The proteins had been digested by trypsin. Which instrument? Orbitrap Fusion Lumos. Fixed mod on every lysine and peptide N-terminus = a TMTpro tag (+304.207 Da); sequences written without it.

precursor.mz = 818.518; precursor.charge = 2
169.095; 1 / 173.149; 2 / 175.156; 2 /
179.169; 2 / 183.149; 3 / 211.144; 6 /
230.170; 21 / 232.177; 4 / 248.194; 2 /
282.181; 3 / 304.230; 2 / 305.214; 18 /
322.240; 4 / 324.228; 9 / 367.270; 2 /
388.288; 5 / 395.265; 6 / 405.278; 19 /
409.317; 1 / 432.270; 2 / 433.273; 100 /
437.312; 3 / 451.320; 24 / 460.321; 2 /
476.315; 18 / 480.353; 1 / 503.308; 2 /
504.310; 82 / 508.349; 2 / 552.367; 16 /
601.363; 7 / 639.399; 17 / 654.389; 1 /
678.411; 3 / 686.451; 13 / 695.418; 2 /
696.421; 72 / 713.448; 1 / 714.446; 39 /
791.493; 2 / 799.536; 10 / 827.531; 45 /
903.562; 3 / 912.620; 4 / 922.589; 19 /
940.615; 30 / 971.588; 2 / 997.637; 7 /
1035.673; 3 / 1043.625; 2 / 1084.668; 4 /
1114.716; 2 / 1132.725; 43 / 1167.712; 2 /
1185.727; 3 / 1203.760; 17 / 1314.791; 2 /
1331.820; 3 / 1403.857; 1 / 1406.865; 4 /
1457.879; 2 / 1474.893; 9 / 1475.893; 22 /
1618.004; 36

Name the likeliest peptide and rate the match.
QAPLLIGSTK
Reliability: 99%
Not ruled out: none in contention

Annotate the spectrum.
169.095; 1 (int(AP)) / 173.149; 2 (unknown) / 175.156; 2 (unknown) /
179.169; 2 (unknown) / 183.149; 3 (int(PL-CO)) / 211.144; 6 (int(PL)) /
230.170; 21 (unknown) / 232.177; 4 (unknown) / 248.194; 2 (unknown) /
282.181; 3 (int(APL)) / 304.230; 2 (unknown) / 305.214; 18 (tag ion) /
322.240; 4 (unknown) / 324.228; 9 (int(PLL)) / 367.270; 2 (unknown) /
388.288; 5 (unknown) / 395.265; 6 (int(APLL)) / 405.278; 19 (a1) /
409.317; 1 (unknown) / 432.270; 2 (unknown) / 433.273; 100 (b1) /
437.312; 3 (int(PLLI)) / 451.320; 24 (y1) / 460.321; 2 (unknown) /
476.315; 18 (a2) / 480.353; 1 (unknown) / 503.308; 2 (unknown) /
504.310; 82 (b2) / 508.349; 2 (unknown) / 552.367; 16 (y2) /
601.363; 7 (b3) / 639.399; 17 (y3) / 654.389; 1 (unknown) /
678.411; 3 (y4-H2O) / 686.451; 13 (a4) / 695.418; 2 (unknown) /
696.421; 72 (y4) / 713.448; 1 (unknown) / 714.446; 39 (b4) /
791.493; 2 (y5-H2O) / 799.536; 10 (a5) / 827.531; 45 (b5) /
903.562; 3 (unknown) / 912.620; 4 (a6) / 922.589; 19 (y6) /
940.615; 30 (b6) / 971.588; 2 (unknown) / 997.637; 7 (b7) /
1035.673; 3 (y7) / 1043.625; 2 (unknown) / 1084.668; 4 (b8) /
1114.716; 2 (y8-H2O) / 1132.725; 43 (y8) / 1167.712; 2 (b9-H2O) /
1185.727; 3 (unknown) / 1203.760; 17 (y9) / 1314.791; 2 (unknown) /
1331.820; 3 (unknown) / 1403.857; 1 (unknown) / 1406.865; 4 (unknown) /
1457.879; 2 (unknown) / 1474.893; 9 (unknown) / 1475.893; 22 (unknown) /
1618.004; 36 (unknown)

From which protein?
Fatty acid synthase (Fasn, P19096), residues 317 to 326.

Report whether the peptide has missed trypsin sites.
It has none.

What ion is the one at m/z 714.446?
The ion observed at m/z 714.446 is b4. It represents the first 4 residues (QAPL), charge 1+.